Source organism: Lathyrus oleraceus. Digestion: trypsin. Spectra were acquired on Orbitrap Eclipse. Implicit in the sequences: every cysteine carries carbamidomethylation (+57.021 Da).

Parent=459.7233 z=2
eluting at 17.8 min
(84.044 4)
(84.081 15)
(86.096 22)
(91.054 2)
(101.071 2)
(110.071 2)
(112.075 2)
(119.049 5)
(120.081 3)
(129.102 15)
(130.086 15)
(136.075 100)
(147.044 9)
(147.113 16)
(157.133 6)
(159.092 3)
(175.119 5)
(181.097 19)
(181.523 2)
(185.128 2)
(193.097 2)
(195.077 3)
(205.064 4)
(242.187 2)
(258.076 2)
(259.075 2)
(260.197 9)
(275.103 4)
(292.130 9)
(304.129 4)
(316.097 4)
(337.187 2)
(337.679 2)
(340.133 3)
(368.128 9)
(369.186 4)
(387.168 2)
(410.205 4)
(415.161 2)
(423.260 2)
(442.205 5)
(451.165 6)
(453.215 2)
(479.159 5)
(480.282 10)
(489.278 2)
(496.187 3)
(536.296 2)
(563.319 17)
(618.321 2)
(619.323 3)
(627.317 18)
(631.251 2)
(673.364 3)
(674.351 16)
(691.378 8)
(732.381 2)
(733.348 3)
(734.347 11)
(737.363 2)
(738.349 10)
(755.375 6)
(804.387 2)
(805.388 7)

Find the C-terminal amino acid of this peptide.
Lysine [K].

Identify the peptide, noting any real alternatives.
YQM(+15.99)GYIK (confident)

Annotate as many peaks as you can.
{"immonium Q-NH3": 84.044, "immonium K-NH3": 84.081, "immonium L/I": 86.096, "immonium Q": 101.071, "y1-H2O": 129.102, "y1-NH3": 130.086, "immonium Y": 136.075, "y1": 147.113, "int. M(+15.99)G": 205.064, "y2-H2O": 242.187, "y2": 260.197, "b2-NH3": 275.103, "b2": 292.130, "int. M(+15.99)GY": 368.128, "y3": 423.260, "b4-NH3": 479.159, "y4": 480.282, "b4": 496.187, "y5-CH4SO": 563.319, "y5": 627.317, "y6-CH4SO": 691.378, "y6-NH3": 738.349, "y6": 755.375}

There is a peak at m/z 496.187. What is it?
At m/z 496.187 the ion is b4, which denotes the first 4 residues (YQMG), charge 1+.

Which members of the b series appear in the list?
b2 and b4.

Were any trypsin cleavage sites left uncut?
No missed sites.